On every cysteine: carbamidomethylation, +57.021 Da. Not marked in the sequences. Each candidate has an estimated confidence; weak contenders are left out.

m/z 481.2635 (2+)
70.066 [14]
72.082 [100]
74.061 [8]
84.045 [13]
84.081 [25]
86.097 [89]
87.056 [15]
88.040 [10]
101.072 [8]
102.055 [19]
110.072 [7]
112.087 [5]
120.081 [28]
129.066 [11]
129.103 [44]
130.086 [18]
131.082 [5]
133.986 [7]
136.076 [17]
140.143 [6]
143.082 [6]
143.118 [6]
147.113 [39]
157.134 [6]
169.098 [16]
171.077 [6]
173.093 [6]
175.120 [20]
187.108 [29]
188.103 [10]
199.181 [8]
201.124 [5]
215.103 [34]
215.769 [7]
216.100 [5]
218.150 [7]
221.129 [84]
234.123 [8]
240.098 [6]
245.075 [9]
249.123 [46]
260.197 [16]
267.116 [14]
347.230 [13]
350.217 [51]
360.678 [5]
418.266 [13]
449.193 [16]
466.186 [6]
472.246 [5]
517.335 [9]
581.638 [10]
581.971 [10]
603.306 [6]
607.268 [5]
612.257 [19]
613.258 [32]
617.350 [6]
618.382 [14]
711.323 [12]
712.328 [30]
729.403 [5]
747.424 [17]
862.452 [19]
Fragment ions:
147.113: y1
260.197: y2
347.230: y3
418.266: y4
517.335: y5
618.382: y6
747.424: y7
862.452: y8
215.103: b2
129.103: y1-H2O
130.086: y1-NH3
201.124: y4-NH3^2
187.108: a2
72.082: imm. V
74.061: imm. T
84.045: imm. E-H2O
84.081: imm. K-NH3
86.097: imm. L/I
88.040: imm. D
102.055: imm. E
Proposed peptide: VDETVASIK
Reliability: 99%
Formula: C41H72N10O16 | Monoisotopic mass: 960.5128 Da | Precursor mass error: -0.3 ppm | Protein's organism: Ectocarpus siliculosus | Observed mass: 960.512 Da

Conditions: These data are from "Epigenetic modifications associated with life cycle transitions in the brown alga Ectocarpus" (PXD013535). Material from Ectocarpus siliculosus was analysed. Proteins were cut into peptides with trypsin. The instrument in this experiment was Q Exactive HF-X; ions were fragmented by HCD.